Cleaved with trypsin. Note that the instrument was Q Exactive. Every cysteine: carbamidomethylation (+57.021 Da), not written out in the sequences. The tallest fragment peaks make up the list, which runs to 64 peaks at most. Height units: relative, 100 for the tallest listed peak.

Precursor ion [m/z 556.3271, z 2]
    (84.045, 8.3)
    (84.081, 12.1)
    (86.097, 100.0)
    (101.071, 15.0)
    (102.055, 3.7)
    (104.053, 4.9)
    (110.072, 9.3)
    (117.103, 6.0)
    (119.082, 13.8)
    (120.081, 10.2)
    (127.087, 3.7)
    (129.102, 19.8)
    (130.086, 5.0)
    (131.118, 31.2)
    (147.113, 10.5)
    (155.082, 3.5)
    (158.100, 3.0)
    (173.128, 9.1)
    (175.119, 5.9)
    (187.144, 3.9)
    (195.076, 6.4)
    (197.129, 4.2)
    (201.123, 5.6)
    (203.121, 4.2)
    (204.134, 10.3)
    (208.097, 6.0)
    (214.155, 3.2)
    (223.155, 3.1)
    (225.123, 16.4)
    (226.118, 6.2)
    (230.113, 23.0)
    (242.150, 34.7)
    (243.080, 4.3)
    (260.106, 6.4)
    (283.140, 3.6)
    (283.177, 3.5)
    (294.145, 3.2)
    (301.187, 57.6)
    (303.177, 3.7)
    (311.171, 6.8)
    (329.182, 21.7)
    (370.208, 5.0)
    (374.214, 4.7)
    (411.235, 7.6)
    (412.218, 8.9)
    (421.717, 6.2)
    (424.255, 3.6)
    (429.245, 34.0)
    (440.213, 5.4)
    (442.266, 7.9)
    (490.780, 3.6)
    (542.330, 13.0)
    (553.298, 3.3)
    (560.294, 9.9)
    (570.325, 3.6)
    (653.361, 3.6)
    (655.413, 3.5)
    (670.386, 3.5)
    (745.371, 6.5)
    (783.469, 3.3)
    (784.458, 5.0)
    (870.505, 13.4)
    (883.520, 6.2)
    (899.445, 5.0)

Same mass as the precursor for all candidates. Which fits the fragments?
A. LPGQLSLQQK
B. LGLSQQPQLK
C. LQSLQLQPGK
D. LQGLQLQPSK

C
Match counts for b and y ions: 1 for A, 1 for B, 12 for C and 3 for D.

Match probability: 99%
Peak identities: imm(Q-NH3) = 84.045 | imm(K-NH3) = 84.081 | imm(L/I) = 86.097 | imm(Q) = 101.071 | PG-CO internal = 127.087 | y1-H2O+ = 129.102 | y1-NH3+ = 130.086 | y1+ = 147.113 | PG internal = 155.082 | SL-CO internal = 173.128 | SL internal = 201.123 | y2+ = 204.134 | a2+ = 214.155 | b2-NH3+ = 225.123 | QP internal = 226.118 | b2+ = 242.150 | QPG internal = 283.140 | y3-H2O+ = 283.177 | y3+ = 301.187 | b3-H2O+ = 311.171 | b3+ = 329.182 | QLQ internal = 370.208 | y4-H2O+ = 411.235 | y4-NH3+ = 412.218 | b4-H2O+ = 424.255 | y4+ = 429.245 | b4+ = 442.266 | y9-H2O++ = 490.780 | y5+ = 542.330 | b5-NH3+ = 553.298 | b5+ = 570.325 | y6-NH3+ = 653.361 | y6+ = 670.386 | y7+ = 783.469 | y8+ = 870.505
Apparently also in the isolation window: LTGPGQWAGAR (2+), giving y1+ = 175.119 | y3+ = 303.177 | y4+ = 374.214 | y5+ = 560.294 | y7+ = 745.371 | y9+ = 899.445